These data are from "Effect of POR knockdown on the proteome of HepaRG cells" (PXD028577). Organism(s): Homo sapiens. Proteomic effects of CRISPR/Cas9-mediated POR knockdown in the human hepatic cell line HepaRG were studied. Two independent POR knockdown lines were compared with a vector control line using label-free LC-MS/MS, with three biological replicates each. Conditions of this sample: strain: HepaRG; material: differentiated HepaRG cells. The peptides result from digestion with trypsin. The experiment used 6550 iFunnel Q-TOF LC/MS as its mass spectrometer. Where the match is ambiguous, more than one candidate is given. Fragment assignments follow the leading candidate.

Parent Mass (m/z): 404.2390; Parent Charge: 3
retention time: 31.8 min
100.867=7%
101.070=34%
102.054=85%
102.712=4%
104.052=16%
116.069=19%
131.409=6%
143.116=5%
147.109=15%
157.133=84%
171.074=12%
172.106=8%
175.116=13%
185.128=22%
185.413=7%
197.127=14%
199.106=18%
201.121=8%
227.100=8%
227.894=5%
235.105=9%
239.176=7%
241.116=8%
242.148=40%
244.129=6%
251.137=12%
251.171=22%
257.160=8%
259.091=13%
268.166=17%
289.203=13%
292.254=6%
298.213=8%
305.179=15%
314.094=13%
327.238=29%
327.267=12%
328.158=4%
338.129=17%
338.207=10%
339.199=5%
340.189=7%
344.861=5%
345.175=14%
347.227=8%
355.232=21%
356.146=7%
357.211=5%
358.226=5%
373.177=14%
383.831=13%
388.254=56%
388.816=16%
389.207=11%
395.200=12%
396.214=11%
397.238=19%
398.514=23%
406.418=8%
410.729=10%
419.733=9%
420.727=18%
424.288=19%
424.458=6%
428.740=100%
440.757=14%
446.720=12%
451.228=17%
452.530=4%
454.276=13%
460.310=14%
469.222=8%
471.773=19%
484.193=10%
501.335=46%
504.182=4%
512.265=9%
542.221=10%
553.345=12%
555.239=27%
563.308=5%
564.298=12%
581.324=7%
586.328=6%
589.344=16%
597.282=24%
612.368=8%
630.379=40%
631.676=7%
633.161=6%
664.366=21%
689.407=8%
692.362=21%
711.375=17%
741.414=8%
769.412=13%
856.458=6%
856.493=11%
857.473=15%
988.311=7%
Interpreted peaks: 388.254 -> y3 +IQK, 501.335 -> y4 +L, 251.171 -> y4^2, 630.379 -> y5 +E, 428.740 -> y7^2 +PE, 185.128 -> b2 +AI, 242.148 -> b3 +G, 355.232 -> b4 +L, 581.324 -> b6 +PE, 257.160 -> y2-H2O, 612.368 -> y5-H2O, 741.414 -> y6-H2O, 419.733 -> y7-H2O^2, 563.308 -> b6-H2O, 692.362 -> b7-H2O, 157.133 -> a2, 327.238 -> a4, 268.166 -> int GLP, 356.146 -> int PEE, 101.070 -> imm(Q), 102.054 -> imm(E)
Rank 1: AIGLPEELIQK (0.99)
Mods: none | Chemical formula: C55H95N13O17 | Calculated monoisotopic mass: 1209.6969 Da | Explained intensity: 43% | Neutral mass: 1209.695 Da | Residues the ladder does not order: A1-I2, P5-E6, I9-K11